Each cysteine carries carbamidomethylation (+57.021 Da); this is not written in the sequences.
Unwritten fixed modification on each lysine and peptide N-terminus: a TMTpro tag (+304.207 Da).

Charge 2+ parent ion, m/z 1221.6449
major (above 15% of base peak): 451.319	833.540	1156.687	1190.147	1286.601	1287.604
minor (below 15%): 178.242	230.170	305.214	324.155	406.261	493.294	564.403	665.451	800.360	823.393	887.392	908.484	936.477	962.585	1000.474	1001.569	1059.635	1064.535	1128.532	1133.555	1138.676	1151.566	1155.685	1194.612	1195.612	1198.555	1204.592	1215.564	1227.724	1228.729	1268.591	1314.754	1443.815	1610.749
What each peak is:
* 1156.687 = y8
* 833.540 = y5
* 451.319 = y1
* 1287.604 = b9 13C
* 1286.601 = b9
* 665.451 = y3
* 1215.564 = b8
* 1268.591 = b9-H2O
* 1151.566 = b8-CH4SO
* 1128.532 = b7
* 1059.635 = y7
* 1000.474 = b6
* 564.403 = y2
* 1064.535 = b7-CH4SO
* 936.477 = b6-CH4SO
* 887.392 = b5
* 1228.729 = y9 13C
* 1227.724 = y9
* 823.393 = b5-CH4SO
* 406.261 = b1
* 1314.754 = y10
* 1138.676 = y8-H2O
* 305.214 = intact tag
* 800.360 = b4
* 962.585 = y6
* 324.155 = int. PPE
* 493.294 = b2
Sequence: TSM[+15.9949]CSIQSAPPEPATLK - 99%
Error: -1.6 ppm | Intensity explained: 81% | Bond coverage: 14 of 16 | Organism: Homo sapiens

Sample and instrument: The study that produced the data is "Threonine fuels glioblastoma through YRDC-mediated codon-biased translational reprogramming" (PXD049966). organism=Homo sapiens. Experimental condition: strain: GSC456; material: glioblastoma stem cells; health: glioblastoma; fraction: 04. The proteins were cleaved with trypsin. The peptide ions were fragmented by HCD; the mass spectrometer was Orbitrap Fusion Lumos.